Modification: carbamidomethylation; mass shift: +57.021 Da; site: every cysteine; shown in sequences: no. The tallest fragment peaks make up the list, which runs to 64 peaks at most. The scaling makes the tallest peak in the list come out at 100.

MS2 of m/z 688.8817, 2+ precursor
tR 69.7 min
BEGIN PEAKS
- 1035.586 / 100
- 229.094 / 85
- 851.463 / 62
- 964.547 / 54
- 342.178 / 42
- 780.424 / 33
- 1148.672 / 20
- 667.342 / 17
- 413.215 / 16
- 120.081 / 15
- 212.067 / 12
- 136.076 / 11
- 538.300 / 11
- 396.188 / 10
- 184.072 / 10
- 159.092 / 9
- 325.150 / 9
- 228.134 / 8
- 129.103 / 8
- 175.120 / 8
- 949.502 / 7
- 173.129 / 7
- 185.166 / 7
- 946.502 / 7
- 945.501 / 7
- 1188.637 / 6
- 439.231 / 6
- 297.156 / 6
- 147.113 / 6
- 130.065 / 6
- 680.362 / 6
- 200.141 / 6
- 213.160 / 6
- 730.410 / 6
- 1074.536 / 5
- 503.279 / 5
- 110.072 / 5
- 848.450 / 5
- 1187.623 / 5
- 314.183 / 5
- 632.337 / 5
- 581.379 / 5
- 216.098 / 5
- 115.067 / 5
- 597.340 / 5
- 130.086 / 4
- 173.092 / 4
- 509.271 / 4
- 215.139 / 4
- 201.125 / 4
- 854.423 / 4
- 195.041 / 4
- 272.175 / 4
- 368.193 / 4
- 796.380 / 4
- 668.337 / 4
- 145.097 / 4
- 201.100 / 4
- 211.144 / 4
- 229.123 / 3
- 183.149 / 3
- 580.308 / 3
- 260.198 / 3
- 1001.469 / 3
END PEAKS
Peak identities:
  1035.59 y9
  229.09 b2
  851.46 y7
  964.55 y8
  342.18 b3
  780.42 y6
  1148.67 y10
  667.34 y5
  413.22 b4
  212.07 b2-NH3
  136.08 imm(Y)
  538.30 y4
  396.19 b4-NH3
  325.15 b3-NH3
  228.13 int(NI)
  175.12 y1
  173.13 int(VT-CO)
  439.23 y3
  680.36 precursor-NH3^2
  200.14 int(NI-CO)
  314.18 a3
  597.34 b6
  509.27 b5-NH3
  201.13 int(VT)
  201.10 a2
  580.31 b6-NH3
Top candidate: NNIALALEVTYR, 99%
Molecular formula: C61H101N17O19
Calculated monoisotopic mass: 1375.7460 Da
Backbone bonds with an ion: 9 of 11
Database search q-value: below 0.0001

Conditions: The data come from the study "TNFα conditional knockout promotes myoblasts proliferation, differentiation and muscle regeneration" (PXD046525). The sample was sourced from Mus musculus. The sample: material: primary myoblasts; genotype: floxed control (Tnf flox); time: 2 days differentiation; extract: cytoplasmic protein fraction. The protein sample was treated with trypsin for digestion. Fragment spectra were generated by HCD and measured on Orbitrap Exploris 480.